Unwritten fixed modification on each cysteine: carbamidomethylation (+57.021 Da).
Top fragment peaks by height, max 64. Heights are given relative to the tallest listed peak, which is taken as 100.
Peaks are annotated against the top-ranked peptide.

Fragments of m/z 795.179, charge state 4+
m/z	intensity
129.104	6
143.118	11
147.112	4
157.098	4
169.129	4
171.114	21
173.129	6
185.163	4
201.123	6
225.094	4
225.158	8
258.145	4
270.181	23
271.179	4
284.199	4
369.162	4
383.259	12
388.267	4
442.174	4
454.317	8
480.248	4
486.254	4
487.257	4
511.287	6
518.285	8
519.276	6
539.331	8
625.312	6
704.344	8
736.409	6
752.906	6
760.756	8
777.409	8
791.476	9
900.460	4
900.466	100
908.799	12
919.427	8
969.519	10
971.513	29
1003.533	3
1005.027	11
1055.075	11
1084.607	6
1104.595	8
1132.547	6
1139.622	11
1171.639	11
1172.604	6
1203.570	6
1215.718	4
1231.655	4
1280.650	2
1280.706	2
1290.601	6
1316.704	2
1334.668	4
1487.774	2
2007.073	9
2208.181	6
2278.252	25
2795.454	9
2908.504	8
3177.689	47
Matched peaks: 147.11 -> y(1), 518.29 -> y(4), 704.34 -> y(6), 900.47 -> y(8), 971.51 -> y(9), 486.25 -> y(9)^2, 1084.61 -> y(10), 1171.64 -> y(11), 1334.67 -> y(12), 777.41 -> y(21)^3, 908.80 -> y(25)^3, 2795.45 -> y(26), 2908.50 -> y(27), 171.11 -> b(2), 270.18 -> b(3), 383.26 -> b(4), 791.48 -> b(8), 1215.72 -> b(12), 2007.07 -> b(19), 736.41 -> b(21)^3, 2278.25 -> b(22), 1139.62 -> b(22)^2, 129.10 -> y(1)-H2O, 258.15 -> y(2)-H2O, 143.12 -> a(2), 3177.69 -> p, 173.13 -> SL-CO internal, 201.12 -> SL internal, 284.20 -> VLA internal
Peptide matches:
#1 AVVLASHLGRPNGEKADKYSLAPVADELEK: secure, 99%
Mods: none | Intensity explained: 69% | Observed mass: 3176.687 Da

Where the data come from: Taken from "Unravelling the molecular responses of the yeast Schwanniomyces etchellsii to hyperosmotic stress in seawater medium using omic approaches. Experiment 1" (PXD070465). Sample conditions: organism: Schwanniomyces etchellsii; strain: CECT 11406; material: yeast cells. Cleavage enzyme: trypsin. The mass spectrometer was TripleTOF 6600+.